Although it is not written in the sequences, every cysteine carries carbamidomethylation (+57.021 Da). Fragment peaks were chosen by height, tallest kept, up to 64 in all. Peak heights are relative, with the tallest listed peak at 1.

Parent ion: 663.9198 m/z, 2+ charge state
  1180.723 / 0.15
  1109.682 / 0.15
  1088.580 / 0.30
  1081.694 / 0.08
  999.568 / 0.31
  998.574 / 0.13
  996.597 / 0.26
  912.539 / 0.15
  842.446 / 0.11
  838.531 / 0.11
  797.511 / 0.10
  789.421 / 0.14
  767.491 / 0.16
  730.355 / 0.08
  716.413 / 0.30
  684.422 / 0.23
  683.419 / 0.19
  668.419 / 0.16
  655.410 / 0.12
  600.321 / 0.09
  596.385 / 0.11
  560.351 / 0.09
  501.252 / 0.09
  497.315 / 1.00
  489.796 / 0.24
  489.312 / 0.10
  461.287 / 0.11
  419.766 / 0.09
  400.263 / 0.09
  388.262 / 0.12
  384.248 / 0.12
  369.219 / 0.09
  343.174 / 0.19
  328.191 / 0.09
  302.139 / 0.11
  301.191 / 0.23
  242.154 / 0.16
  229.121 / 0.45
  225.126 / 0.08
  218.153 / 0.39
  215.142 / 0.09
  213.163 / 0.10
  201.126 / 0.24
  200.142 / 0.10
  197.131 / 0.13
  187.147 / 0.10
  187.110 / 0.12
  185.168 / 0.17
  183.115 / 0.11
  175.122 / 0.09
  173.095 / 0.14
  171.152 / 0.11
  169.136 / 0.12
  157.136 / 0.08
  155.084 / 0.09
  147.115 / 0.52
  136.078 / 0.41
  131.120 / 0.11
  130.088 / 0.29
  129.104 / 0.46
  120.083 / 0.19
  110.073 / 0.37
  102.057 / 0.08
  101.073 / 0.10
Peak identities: y1 +K = 147.12 | y2 +A = 218.15 | y4 +GL = 388.26 | y5 +T = 489.31 | y6 +A = 560.35 | b3 +RAD = 343.17 | b6 +ILV = 668.42 | b7 +V = 767.49 | b7^2+ = 384.25 | b8 +A = 838.53 | b8^2+ = 419.77 | b10 +TG = 996.60 | b11 +L = 1109.68 | b12 +A = 1180.72 | y1-18 = 129.10 | y1-17 = 130.09 | y2-18 = 200.14 | y2-17 = 201.13 | b9-18^2+ = 461.29 | b10-18^2+ = 489.80 | a11 = 1081.69 | p-17^2+ = 655.41 | int(GLA) = 242.15
Peptide: RADILVVATGLAK, probability 99%
Modified residues: none; Molecular formula: C59H107N17O17; Calculated mass: 1325.8031 Da; Precursor error: +16.5 ppm; Intensity explained: 38%; Protein match: Bifunctional protein FolD (folD, A0A1D2L758); Precursor neutral mass: 1325.825 Da

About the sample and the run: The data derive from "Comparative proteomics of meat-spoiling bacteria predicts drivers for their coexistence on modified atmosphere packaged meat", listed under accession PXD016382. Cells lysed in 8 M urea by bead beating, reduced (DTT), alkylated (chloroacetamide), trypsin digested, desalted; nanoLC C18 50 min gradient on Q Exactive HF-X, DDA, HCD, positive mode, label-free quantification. Conditions of this sample: material: bacterial cells; medium: meat simulation medium; time: exponential growth phase. The peptides come from proteins digested with trypsin. The measurements used Q Exactive HF-X as the mass spectrometer and HCD for fragmentation.